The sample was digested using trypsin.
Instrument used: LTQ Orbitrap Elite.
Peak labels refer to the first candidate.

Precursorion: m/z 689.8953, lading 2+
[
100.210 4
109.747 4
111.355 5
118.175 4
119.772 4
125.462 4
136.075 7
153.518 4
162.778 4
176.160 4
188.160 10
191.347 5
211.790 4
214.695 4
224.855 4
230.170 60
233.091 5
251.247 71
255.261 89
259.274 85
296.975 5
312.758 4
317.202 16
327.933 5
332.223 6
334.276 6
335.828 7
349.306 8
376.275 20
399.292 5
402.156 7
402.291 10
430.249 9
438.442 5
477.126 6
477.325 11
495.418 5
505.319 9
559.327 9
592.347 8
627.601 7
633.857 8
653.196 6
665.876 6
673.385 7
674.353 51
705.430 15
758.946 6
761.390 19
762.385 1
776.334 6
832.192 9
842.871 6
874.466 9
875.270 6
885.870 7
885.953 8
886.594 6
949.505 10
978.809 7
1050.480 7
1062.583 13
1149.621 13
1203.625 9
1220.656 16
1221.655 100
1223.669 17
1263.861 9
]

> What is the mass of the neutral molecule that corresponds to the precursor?
The neutral mass is 1377.776 Da, from (m/z − 1.00728) × 2.

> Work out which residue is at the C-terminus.
That is lysine (K).

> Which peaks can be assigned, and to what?
376.275 (y1+ +K[+229.1629]), 505.319 (y2+ +E), 705.430 (y4+ +SL), 949.505 (y6+ +ED), 1062.583 (y7+ +I), 317.202 (b1+ +[+229.1629]-S), 559.327 (b3+ +IE), 674.353 (b4+ +D), 761.390 (b5+ +S), 874.466 (b6+ +L), 402.291 (a2+), 230.170 (cleaved tag)

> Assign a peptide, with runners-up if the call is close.
1. [+229.1629]-SIEDSLEK[+229.1629] (prob. 99%)